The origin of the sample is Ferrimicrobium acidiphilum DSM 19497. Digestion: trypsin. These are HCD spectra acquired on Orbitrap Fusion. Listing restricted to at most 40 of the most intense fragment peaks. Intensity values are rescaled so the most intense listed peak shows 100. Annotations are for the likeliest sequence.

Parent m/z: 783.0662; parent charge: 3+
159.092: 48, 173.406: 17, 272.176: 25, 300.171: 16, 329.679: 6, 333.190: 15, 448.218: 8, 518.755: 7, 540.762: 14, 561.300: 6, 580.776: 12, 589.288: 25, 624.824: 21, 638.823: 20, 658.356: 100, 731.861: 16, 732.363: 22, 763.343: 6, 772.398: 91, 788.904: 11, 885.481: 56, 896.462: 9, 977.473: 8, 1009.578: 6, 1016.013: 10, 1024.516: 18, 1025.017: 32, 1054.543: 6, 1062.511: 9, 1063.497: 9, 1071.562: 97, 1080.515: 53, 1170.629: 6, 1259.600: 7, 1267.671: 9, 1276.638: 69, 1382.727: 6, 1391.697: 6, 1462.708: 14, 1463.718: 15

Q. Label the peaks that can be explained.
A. 159.092 = W immonium; 272.176 = a2; 300.171 = b2; 329.679 = y6^2; 333.190 = y3; 448.218 = y4; 540.762 = b9^2; 561.300 = y5; 580.776 = b10-17^2; 589.288 = b10^2; 638.823 = b11^2; 658.356 = y6; 731.861 = b12^2; 732.363 = b12^2 13C; 772.398 = y7; 885.481 = y8; 1016.013 = y18-17^2; 1024.516 = y18^2; 1025.017 = y18^2 13C; 1054.543 = y9-17; 1062.511 = b9-18; 1063.497 = b9-17; 1071.562 = y9; 1080.515 = b9; 1170.629 = y10; 1259.600 = b11-17; 1276.638 = b11; 1462.708 = b12; 1463.718 = b12 13C

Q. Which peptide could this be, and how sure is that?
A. WLDEIAHTNPVWINPIDASR (confidence 99%)

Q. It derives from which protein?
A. Dimethyl sulfoxide reductase DmsA (dmsA, A0A0D8FXE4), residues 766 to 785.

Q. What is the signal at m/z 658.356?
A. m/z 658.356 = y6; the last 6 residues (PIDASR), charge 1+.